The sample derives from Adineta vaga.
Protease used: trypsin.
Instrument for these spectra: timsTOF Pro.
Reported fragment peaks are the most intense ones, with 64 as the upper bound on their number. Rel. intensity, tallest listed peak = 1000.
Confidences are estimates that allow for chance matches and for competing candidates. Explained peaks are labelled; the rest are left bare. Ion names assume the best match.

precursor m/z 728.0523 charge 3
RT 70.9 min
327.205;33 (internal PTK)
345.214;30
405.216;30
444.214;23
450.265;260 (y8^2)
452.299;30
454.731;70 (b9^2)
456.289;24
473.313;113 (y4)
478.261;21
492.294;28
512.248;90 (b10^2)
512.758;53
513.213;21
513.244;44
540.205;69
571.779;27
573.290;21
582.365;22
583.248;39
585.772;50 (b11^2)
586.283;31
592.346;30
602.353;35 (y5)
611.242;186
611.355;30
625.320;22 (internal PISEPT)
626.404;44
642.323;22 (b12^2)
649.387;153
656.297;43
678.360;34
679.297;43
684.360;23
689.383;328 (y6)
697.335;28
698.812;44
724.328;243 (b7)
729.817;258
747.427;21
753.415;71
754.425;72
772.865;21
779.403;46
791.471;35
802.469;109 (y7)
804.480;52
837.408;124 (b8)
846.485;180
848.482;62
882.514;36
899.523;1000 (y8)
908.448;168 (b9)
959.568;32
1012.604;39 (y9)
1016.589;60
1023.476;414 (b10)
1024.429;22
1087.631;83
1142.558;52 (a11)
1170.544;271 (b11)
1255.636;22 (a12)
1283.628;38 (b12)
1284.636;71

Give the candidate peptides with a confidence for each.
DATEHAVLADFIPISEPTKK [almost certain, 99%]
Likely also present: GTPIAGLGYGLPIAR, 2+, precursor 728.42. Ions: y6 626.404, y8 846.485, y9 959.568, y10 1016.589, y11 1087.631